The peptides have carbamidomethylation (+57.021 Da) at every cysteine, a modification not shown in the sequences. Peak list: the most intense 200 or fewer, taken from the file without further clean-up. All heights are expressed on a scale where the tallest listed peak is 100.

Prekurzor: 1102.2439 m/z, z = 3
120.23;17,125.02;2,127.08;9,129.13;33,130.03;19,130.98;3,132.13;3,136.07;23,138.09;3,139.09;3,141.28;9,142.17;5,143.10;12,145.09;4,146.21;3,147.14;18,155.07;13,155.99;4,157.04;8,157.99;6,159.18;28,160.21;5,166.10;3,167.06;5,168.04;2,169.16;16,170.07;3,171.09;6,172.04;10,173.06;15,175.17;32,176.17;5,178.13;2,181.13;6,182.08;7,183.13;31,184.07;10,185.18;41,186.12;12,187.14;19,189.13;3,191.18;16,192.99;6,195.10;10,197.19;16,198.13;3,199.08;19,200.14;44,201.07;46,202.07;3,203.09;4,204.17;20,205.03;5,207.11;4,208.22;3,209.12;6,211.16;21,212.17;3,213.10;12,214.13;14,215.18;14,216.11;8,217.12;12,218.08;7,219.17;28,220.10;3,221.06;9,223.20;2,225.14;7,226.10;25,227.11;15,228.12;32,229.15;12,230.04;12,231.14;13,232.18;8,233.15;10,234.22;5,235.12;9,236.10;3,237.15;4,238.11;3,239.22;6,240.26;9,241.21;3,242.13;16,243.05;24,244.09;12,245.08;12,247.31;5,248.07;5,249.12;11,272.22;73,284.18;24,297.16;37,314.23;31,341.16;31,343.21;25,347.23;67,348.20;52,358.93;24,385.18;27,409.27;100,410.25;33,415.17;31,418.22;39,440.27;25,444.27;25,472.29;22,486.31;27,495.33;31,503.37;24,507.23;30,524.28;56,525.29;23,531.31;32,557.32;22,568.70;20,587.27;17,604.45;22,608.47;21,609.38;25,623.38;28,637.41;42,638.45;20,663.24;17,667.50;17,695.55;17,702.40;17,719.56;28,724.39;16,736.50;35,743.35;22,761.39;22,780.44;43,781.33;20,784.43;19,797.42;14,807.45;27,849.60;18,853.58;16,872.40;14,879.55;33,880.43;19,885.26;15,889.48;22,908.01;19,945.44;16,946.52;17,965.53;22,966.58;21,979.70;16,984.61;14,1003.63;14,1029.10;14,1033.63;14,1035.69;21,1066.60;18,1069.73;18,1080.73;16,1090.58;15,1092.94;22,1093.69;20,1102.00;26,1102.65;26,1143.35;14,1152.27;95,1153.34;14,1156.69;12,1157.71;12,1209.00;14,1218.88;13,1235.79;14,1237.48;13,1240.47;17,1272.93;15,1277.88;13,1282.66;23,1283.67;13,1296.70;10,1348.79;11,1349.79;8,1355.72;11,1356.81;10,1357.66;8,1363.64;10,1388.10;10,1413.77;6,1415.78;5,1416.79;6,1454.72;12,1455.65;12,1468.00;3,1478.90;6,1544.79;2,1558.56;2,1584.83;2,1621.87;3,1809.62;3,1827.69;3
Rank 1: FAQALTEAGLPAGALNLVIGDSETGTAIVDHPR 0.99
Calculated mass: 3303.7099 Da
Precursor error: -0.0 ppm
Matched intensity: 27%
Backbone bonds with an ion: 20 of 32
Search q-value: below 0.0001
Protein: Aldehyde dehydrogenase, thermostable (MSMEG_6687, A0R6V7)
Location: 187-219
Assigned peaks:
175.17 → y1
191.18 → a2
219.17 → b2
272.22 → y2
347.23 → b3
409.27 → y3
410.25 → y3+i
418.22 → b4
503.37 → a5
507.23 → y4-17
524.28 → y4
525.29 → y4+i
531.31 → b5
623.38 → y5
736.50 → y6
761.39 → b7
784.43 → y15^2
807.45 → y7
889.48 → b9
965.53 → y9
1066.60 → y10
1152.27 → y23^2
1237.48 → y25^2
1272.93 → y26^2
1282.66 → y12
1283.67 → y12+i
1454.72 → y14
1455.65 → y14+i
1621.87 → b17-17

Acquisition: The sample analysed here came from Mycolicibacterium smegmatis. Whole-cell proteomics of Mycobacterium smegmatis wild type and a nagA deletion mutant grown in 7H9 medium to mid-exponential phase. The study asks how loss of the GlcNAc-6-P deacetylase NagA changes cell wall related protein abundance. Sample details: material: whole cells; medium: Middlebrook 7H9; time: mid-exponential phase (OD600 0.8); genotype: wild type. The proteins underwent trypsin digestion. Data were collected on Orbitrap Fusion. Fragment masses are of low resolution, good to about 0.5 m/z.